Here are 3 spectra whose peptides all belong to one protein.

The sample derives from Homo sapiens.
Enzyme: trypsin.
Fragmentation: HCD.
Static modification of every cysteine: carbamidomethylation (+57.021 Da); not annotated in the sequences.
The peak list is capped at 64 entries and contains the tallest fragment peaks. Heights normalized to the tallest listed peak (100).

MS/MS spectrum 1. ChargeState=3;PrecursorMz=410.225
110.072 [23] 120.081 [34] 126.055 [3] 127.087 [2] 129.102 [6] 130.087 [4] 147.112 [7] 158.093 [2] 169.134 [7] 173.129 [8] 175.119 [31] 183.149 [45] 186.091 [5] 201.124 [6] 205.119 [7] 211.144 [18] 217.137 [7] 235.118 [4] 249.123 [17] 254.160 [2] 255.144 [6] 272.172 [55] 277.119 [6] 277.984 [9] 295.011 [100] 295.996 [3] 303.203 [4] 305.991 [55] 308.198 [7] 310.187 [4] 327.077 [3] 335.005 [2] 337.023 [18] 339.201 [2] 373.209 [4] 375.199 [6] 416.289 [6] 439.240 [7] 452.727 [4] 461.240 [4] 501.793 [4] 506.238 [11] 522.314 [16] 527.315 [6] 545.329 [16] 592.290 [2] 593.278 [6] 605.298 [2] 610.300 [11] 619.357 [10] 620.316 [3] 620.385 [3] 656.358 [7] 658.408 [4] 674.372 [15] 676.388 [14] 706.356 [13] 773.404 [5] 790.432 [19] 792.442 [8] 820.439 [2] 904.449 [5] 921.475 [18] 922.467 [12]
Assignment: PPIMNGPLHPR (0.99)
Assignments: 110.072 [imm(H)], 158.093 [y1-17], 175.119 [y1], 205.119 [y3^2], 254.160 [y2-18], 255.144 [y2-17], 272.172 [y2], 308.198 [b3], 310.187 [y5^2], 439.240 [b4], 452.727 [y8-17^2], 461.240 [y8^2], 522.314 [y4], 592.290 [b6-18], 593.278 [b6-17], 610.300 [b6], 676.388 [y6], 773.404 [y7-17], 790.432 [y7], 792.442 [a8], 820.439 [b8], 904.449 [y8-17], 921.475 [y8]

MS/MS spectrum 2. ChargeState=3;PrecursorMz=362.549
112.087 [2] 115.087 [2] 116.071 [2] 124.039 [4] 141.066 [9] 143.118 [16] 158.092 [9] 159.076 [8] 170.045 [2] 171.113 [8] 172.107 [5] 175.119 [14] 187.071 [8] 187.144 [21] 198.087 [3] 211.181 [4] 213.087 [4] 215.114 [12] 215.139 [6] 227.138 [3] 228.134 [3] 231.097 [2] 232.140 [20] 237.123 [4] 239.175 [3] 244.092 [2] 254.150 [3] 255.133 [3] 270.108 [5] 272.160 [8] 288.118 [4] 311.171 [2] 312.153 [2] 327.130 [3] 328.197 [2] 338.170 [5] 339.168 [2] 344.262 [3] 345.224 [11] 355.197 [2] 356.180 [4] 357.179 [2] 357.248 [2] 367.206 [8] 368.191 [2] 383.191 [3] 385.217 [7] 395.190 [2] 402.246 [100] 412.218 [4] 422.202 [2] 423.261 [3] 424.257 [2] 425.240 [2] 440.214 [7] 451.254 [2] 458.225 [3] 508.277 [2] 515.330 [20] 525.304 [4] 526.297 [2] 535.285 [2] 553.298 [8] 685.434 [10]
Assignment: GETLGIIGLGR (0.99)
Assignments: 112.087 [imm(R-17)], 143.118 [int(LG-28)], 158.092 [y1-17], 159.076 [a2], 171.113 [int(LG)], 175.119 [y1], 187.071 [b2], 187.144 [int(TL-28)], 213.087 [int(ET-18)], 215.114 [y2-17], 215.139 [int(TL)], 228.134 [int(GLG)], 231.097 [int(ET)], 232.140 [y2], 254.150 [int(TLG-18)], 270.108 [b3-18], 272.160 [int(TLG)], 288.118 [b3], 328.197 [y3-17], 345.224 [y3], 383.191 [b4-18], 385.217 [y4-17], 402.246 [y4], 440.214 [b5-18], 458.225 [b5], 515.330 [y5], 553.298 [b6-18], 685.434 [y7]

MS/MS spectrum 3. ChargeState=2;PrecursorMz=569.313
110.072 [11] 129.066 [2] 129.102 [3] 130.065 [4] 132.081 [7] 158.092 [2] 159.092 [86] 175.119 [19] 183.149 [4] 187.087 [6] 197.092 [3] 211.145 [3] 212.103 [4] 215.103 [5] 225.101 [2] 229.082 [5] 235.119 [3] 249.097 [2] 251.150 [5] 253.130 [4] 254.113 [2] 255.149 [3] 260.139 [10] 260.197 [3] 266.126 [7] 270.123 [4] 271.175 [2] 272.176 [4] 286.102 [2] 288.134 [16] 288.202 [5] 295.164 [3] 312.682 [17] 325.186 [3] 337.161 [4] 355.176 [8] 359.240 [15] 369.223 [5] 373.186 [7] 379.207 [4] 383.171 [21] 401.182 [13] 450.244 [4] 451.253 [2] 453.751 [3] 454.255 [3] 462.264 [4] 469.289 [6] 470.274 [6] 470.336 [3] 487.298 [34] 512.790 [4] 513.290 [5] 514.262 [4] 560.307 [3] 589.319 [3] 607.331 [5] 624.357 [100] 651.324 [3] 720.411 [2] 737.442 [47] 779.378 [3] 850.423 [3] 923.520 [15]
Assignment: (+42.01)-ATWLHQALR (0.99)
Assignments: 110.072 [imm(H)], 158.092 [y1-17], 159.092 [imm(W)], 175.119 [y1], 197.092 [b2-18], 215.103 [b2], 251.150 [int(LH)], 260.139 [int(TW-28)], 266.126 [int(HQ)], 270.123 [int(TW-18)], 271.175 [y2-17], 288.134 [int(TW)], 288.202 [y2], 312.682 [y5^2], 337.161 [int(HQA)], 359.240 [y3], 369.223 [y6^2], 373.186 [a3], 379.207 [int(LHQ)], 383.171 [b3-18], 401.182 [b3], 450.244 [int(LHQA)], 453.751 [y7-17^2], 454.255 [y7-17^2 iso1], 462.264 [y7^2], 469.289 [y4-18], 470.274 [y4-17], 487.298 [y4], 512.790 [y8^2], 513.290 [y8^2 iso1], 514.262 [b4], 560.307 [prec-18^2], 607.331 [y5-17], 624.357 [y5], 651.324 [b5], 720.411 [y6-17], 737.442 [y6], 779.378 [b6], 850.423 [b7], 923.520 [y7]

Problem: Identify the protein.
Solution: C-terminal-binding protein 1 (CTBP1, Q13363).

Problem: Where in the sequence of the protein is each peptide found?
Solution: PPIMNGPLHPR (17-27), ATWLHQALR (143-151), GETLGIIGLGR (174-184).

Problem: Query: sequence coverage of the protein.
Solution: 7% of the sequence (31 out of 440 residues).